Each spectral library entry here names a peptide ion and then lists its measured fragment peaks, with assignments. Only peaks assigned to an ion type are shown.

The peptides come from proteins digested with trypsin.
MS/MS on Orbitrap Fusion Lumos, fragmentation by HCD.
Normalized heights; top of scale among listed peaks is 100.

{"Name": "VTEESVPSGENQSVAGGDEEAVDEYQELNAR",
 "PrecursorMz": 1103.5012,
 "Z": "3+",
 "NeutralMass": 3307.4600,
 "peaks": [[136.076,22,"immonium Y"],[175.120,36,"y1"],[183.113,11,"b2-H2O"],[246.157,17,"y2"],[312.156,15,"b3-H2O"],[360.142,22,"int. TEE"],[360.200,31,"y3"],[371.157,15,"int. PSGE"],[473.285,29,"y4"],[485.202,15,"int. PSGEN"],[528.232,33,"b5-H2O"],[546.243,12,"b5"],[602.328,29,"y5"],[613.260,27,"int. PSGENQ"],[627.301,17,"b6-H2O"],[730.387,35,"y6"],[893.451,44,"y7"],[1022.493,45,"y8"],[1137.522,100,"y9"],[1236.591,41,"y10"],[1307.628,35,"y11"],[1436.674,16,"y12"],[1794.785,22,"y16"],[1865.823,22,"y17"]]}
Estimated probability: 99%

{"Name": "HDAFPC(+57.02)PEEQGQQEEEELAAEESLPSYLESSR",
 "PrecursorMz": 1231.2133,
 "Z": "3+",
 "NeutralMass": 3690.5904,
 "peaks": [[175.120,2,"y1"],[349.184,4,"y3"],[471.200,7,"b4"],[478.227,4,"y4"],[591.312,4,"y5"],[728.284,5,"b6"],[841.410,2,"y7"],[938.460,100,"y8"],[1020.899,7,"b17^2"],[1051.546,16,"y9"],[1077.441,12,"b18^2"],[1083.419,2,"b9"],[1103.959,2,"b19-H2O^2"],[1112.961,23,"b19^2"],[1138.577,15,"y10"],[1139.974,2,"b20-NH3^2"],[1148.479,16,"b20^2"],[1213.000,10,"b21^2"],[1213.501,17,"b21^2 iso1"],[1225.204,3,"precursor-H2O^3"],[1267.621,13,"y11"],[1268.999,2,"b22-NH3^2"],[1277.521,15,"b22^2"],[1312.034,14,"b23-H2O^2"],[1321.039,12,"b23^2"],[1368.575,24,"b24-H2O^2"],[1377.582,9,"b24^2"],[1396.673,10,"y12"],[1467.701,13,"y13"],[1482.671,3,"y26^2"],[1538.744,5,"y14"]]}
Estimated probability: 99%

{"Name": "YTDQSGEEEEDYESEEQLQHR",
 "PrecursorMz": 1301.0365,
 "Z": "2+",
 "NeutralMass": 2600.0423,
 "peaks": [[175.119,18,"y1"],[312.179,20,"y2"],[440.238,19,"y3"],[681.381,9,"y5"],[810.424,12,"y6"],[910.339,12,"b8"],[1026.497,24,"y8"],[1039.378,11,"b9"],[1111.457,42,"y18^2"],[1155.535,15,"y9"],[1168.437,9,"b10"],[1168.974,11,"y19^2"],[1169.480,18,"y19^2 iso1"],[1283.455,40,"b11"],[1292.024,54,"precursor-H2O^2"],[1292.522,100,"precursor-NH3^2"],[1318.612,39,"y10"],[1433.653,16,"y11"],[1575.557,10,"b13"],[1691.713,8,"y13"],[1820.768,8,"y14"]]}
Estimated probability: 99%